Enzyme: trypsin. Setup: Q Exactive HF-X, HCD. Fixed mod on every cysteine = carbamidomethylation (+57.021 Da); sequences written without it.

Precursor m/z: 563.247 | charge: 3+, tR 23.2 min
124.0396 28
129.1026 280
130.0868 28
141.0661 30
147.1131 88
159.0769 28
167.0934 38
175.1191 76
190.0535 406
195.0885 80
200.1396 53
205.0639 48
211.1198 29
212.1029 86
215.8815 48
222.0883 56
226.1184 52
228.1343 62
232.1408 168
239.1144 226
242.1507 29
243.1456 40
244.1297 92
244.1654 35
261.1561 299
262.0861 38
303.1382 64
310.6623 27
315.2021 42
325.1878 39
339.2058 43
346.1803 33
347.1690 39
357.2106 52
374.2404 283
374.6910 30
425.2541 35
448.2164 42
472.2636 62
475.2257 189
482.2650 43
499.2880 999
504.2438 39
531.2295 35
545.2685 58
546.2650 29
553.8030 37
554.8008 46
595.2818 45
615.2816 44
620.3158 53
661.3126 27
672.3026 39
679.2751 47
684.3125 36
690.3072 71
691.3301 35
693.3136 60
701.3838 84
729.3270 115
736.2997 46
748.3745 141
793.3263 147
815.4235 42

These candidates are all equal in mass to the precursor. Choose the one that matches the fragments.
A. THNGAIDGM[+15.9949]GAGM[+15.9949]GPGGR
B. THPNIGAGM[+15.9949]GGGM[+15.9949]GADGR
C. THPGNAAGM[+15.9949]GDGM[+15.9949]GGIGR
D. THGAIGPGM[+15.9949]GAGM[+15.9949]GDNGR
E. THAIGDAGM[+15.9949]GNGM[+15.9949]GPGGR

Chosen: B (THPNIGAGM[+15.9949]GGGM[+15.9949]GADGR). Number of matched b and y ions: 3 for A, 12 for B, 3 for C, 6 for D and 4 for E.

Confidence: firm
Assigned peaks:
175.1191: y1
232.1408: y2
347.1690: y3
475.2257: y5
736.2997: y8
793.3263: y9
239.1144: b2
620.3158: b6
310.6623: b6++
346.1803: b7++
748.3745: b8
374.6910: b8++
615.2816: y7-CH4SO
672.3026: y8-CH4SO
729.3270: y9-CH4SO
546.2650: b5-NH3
211.1198: a2
242.1507: int(IGA)
262.0861: int(GM[+15.9949]G)
325.1878: int(PNI)